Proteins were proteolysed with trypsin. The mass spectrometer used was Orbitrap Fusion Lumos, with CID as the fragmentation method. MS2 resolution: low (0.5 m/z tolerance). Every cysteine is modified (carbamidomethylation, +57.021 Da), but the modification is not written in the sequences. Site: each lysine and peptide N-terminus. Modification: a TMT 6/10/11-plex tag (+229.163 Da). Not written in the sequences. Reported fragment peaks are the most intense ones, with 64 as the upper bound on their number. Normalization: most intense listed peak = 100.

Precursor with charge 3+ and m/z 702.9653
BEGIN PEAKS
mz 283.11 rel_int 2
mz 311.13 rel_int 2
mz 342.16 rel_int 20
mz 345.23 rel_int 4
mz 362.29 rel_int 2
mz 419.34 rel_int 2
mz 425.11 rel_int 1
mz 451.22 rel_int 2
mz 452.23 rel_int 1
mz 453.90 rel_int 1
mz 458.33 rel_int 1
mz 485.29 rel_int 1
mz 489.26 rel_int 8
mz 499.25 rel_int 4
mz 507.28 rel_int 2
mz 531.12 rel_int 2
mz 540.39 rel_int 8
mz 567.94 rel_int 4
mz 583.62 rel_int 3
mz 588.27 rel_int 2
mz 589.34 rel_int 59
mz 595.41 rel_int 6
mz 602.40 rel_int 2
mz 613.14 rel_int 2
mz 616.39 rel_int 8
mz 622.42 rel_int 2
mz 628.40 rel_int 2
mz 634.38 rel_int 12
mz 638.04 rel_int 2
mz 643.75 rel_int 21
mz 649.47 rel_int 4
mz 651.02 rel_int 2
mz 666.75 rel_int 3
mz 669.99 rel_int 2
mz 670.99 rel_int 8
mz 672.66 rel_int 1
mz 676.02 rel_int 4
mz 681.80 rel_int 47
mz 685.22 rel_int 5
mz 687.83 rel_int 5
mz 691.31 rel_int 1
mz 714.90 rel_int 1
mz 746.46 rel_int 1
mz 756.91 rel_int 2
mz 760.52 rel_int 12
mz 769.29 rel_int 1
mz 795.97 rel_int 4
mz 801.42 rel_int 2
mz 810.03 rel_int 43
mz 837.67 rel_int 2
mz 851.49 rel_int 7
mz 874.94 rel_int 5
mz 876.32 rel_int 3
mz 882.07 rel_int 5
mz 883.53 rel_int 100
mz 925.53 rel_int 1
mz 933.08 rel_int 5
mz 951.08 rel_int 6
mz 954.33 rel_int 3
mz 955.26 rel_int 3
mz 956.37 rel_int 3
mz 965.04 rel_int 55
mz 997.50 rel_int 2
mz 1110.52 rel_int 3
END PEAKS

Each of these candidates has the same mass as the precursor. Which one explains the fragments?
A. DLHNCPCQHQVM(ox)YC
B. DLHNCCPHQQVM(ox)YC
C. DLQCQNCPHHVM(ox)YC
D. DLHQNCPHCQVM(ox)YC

Answer D: DLHQNCPHCQVM(ox)YC. Looking at matched b and y ions, we get 12 for A, 12 for B, 11 for C and 21 for D.

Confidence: 0.99
Peak assignments:
883.53,b12²⁺
589.34,b12³⁺
965.04,b13²⁺
810.03,b11²⁺
643.75,b13³⁺
342.16,y2
760.52,b10²⁺
489.26,y3
616.39,b8²⁺
595.41,b3
882.07,y13²⁺
345.23,b1
1110.52,y8
876.32,y6
756.91,y11²⁺
419.34,b5²⁺
837.67,b5
362.29,b4²⁺